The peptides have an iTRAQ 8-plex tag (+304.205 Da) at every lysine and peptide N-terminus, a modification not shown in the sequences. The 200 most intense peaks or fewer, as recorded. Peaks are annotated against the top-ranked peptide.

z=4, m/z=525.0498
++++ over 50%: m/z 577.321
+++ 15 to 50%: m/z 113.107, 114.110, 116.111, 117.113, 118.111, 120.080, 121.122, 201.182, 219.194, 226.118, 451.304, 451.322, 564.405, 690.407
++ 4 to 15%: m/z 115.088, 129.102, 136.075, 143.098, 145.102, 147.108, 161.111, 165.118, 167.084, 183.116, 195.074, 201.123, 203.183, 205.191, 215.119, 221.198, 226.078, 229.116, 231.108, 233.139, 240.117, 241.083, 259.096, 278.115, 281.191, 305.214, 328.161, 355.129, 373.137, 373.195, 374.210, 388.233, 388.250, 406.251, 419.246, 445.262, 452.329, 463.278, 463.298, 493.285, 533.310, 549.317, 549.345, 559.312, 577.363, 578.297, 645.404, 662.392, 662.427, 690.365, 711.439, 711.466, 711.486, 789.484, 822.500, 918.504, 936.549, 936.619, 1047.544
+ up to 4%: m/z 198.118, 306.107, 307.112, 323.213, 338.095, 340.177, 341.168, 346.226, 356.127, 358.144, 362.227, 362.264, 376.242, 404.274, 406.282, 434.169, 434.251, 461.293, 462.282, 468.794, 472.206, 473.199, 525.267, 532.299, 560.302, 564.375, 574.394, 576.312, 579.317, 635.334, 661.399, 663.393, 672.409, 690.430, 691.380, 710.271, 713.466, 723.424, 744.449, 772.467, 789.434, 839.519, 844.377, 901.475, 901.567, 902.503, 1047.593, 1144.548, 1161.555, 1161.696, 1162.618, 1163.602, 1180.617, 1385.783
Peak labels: tag reporter (113.107) | tag reporter (114.110) | tag reporter (116.111) | tag reporter (117.113) | tag reporter (118.111) | tag reporter (121.122) | cleaved tag (305.214) | int(EEN) (373.137) | b1 (406.251) | b2-H2O (445.262) | y1 (451.322) | y1 iso1 (452.329) | b2 (463.278) | y5++ (468.794) | int(VEEN) (472.206) | a3 (549.317) | b3-H2O (559.312) | b3-NH3 (560.302) | y2 (564.405) | b3 (577.321) | b4-H2O (672.409) | b4 (690.407) | y3 (711.466) | b5-NH3 (772.467) | b5 (789.484) | y4-NH3 (822.500) | y4 (839.519) | b6-NH3 (901.475) | b6 (918.504) | y5 (936.549) | b7 (1047.544) | b8-NH3 (1144.548) | b8 (1161.555) | y7-NH3 (1162.618) | y7-NH3 iso1 (1163.602)
Call: TGNIVEENPQFIK (99%)
Modified residues: only the fixed ones; Formula: C80[13C]14H153N23[15N]2O28; Error: -1.3 ppm; Source protein: Elongation factor 1-alpha (tuf, A0A097QW59); Protein positions: 366-378; Taxon: Thermococcus eurythermalis; Neutral mass: 2096.170 Da; Order taken from the database: none

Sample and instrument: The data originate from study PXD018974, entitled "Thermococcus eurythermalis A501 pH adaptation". The sample material stems from Thermococcus eurythermalis. The proteome of the piezophilic hyperthermophilic archaeon Thermococcus eurythermalis A501 was profiled to study cross-stress adaptation. This dataset covers pH adaptation: cells grown at low pH (pH 4) or high pH (pH 9), compared with optimal conditions (85°C, pH 7, 2.3% NaCl), with four replicate cultures per condition quantified by 8-plex iTRAQ. Conditions of this sample: strain: A501; material: cells; medium: Thermococcales rich medium; time: mid-exponential phase; mixed conditions: pH 4, pH 7 (control), pH 9; genome: CP008887-CP008888. The proteins underwent trypsin digestion. The measurements were made on TripleTOF 5600.